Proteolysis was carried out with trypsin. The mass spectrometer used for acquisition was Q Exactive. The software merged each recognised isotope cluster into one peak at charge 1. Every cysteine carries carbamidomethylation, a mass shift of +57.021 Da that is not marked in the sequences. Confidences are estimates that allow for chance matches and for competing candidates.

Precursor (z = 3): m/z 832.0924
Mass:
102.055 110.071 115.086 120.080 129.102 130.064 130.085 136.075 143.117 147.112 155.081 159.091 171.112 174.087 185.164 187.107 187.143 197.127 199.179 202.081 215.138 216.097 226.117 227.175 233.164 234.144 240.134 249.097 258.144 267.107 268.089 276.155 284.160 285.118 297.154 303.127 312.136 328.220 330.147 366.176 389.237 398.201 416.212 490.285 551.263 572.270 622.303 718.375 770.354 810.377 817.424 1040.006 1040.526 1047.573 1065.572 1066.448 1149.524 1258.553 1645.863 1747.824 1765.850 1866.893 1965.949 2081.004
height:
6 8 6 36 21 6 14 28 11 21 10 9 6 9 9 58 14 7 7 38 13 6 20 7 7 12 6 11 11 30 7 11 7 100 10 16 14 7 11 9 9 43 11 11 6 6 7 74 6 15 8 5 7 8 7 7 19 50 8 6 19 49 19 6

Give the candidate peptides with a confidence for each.
#1 NSTILVTGGTGSFGHTFVPMTLEK, 0.99

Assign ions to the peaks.
102.06 -> E immonium, 110.07 -> H immonium, 120.08 -> F immonium, 129.10 -> y1-H2O, 130.09 -> y1-NH3, 147.11 -> y1, 174.09 -> a2, 187.14 -> int(TI-CO), 197.13 -> int(VP), 199.18 -> int(IL-CO), 202.08 -> b2, 215.14 -> int(TI), 216.10 -> int(TGG), 227.18 -> int(IL), 258.14 -> y2-H2O, 276.16 -> y2, 285.12 -> b3-H2O, 303.13 -> b3, 312.14 -> int(PMT-H2O), 328.22 -> int(TIL), 330.15 -> int(PMT), 389.24 -> y3, 398.20 -> b4-H2O, 416.21 -> b4, 490.29 -> y4, 572.27 -> int(PMTLE), 718.38 -> y6, 1747.82 -> y17-H2O, 1765.85 -> y17, 1866.89 -> y18, 1965.95 -> y19

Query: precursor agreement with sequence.
That is an error of -0.8 ppm, since the calculated m/z is 832.0931.